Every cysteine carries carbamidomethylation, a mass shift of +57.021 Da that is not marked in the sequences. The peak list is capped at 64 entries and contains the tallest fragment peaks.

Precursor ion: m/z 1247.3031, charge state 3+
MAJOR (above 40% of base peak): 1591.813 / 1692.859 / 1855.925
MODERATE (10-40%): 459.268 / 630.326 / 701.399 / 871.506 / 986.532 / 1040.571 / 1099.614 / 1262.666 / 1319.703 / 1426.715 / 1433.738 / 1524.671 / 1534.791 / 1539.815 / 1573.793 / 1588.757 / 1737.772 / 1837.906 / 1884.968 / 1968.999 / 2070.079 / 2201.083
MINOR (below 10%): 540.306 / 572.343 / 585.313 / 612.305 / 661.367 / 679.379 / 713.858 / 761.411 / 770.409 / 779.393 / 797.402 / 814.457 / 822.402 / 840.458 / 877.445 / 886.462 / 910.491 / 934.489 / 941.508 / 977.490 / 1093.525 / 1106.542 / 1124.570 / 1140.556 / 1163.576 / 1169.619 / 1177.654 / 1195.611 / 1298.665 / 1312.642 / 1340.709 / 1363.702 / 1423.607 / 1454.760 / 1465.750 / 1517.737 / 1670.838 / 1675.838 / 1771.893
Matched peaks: 459.268 -> y4, 572.343 -> y5 +I, 701.399 -> y6 +E, 871.506 -> y8 +GL, 986.532 -> y9 +D, 1099.614 -> y10 +L, 1262.666 -> y11 +Y, 1319.703 -> y12 +G, 1433.738 -> y13 +N, 1534.791 -> y14 +T, 1591.813 -> y15 +G, 1692.859 -> y16 +T, 1855.925 -> y17 +Y, 1968.999 -> y18 +I, 2070.079 -> y19 +T, 2201.083 -> y20 +M, 630.326 -> b6, 840.458 -> b8 +PL, 941.508 -> b9 +T, 1040.571 -> b10 +V, 1169.619 -> b11 +E, 585.313 -> b11++, 1298.665 -> b12 +E, 1426.715 -> b13 +Q, 713.858 -> b13++, 1539.815 -> b14 +I, 770.409 -> b14++, 1670.838 -> b15 +M, 1771.893 -> b16 +T, 886.462 -> b16++, 1884.968 -> b17 +I, 1517.737 -> y14-NH3, 1573.793 -> y15-H2O, 1675.838 -> y16-NH3, 1837.906 -> y17-H2O, 612.305 -> b6-H2O, 761.411 -> b14-H2O++, 877.445 -> b16-H2O++, 934.489 -> b17-NH3++, 1312.642 -> b24-NH3++, 540.306 -> int PLTVE
Assignment: KQSQSAPLTVEEQIMTIYTGTNGYLDGLEIGQVR (99%)
Modifications: none | Precursor mass error: +2.7 ppm | Cleavages seen: 23 of 33 | Measured neutral mass: 3738.887 Da | Specificity: one end was not made by the enzyme | Order taken from the database: K1-A6, P7-L8, G27-L28, G31-R34

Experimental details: Sample from Arabidopsis thaliana. The proteins were cleaved with trypsin. Analysis was carried out on Q Exactive.